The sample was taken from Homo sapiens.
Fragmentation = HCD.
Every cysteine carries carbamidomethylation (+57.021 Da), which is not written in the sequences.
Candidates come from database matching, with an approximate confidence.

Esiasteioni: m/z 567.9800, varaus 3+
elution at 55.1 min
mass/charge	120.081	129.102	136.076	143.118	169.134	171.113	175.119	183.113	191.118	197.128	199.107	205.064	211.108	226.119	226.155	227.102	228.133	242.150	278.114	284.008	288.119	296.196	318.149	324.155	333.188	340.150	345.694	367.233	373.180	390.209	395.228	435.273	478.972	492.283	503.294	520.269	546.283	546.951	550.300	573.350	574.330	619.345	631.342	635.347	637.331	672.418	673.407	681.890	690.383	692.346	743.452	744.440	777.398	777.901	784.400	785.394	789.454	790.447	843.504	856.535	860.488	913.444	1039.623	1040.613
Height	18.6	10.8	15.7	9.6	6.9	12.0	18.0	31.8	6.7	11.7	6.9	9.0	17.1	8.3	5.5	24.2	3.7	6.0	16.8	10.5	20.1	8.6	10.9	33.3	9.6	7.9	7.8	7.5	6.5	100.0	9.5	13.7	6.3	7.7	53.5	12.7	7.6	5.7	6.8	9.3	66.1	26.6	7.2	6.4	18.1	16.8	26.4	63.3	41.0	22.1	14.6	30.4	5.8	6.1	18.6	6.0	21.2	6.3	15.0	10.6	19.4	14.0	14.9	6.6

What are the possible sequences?
[-17.0265]-QVEPPEPVVAVALGASR
Certainty: 0.99

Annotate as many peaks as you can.
y1 175.119
y3 333.188
y4 390.209
y5 503.294
y6 574.330
y8 744.440
y9 843.504
y11 1039.623
y14(2+) 681.890
b2 211.108
b3 340.150
y4-NH3 373.180
a2 183.113
VA-CO internal 143.118
PV-CO internal 169.134
VA internal 171.113
PV internal 197.128
EP-CO internal 199.107
EP internal 227.102
AVA internal 242.150
PVV internal 296.196
EPP internal 324.155
PVVA internal 367.233
PPEPVV internal 619.345

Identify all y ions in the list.
y1, y3, y4, y5, y6, y8, y9, y11 and y14.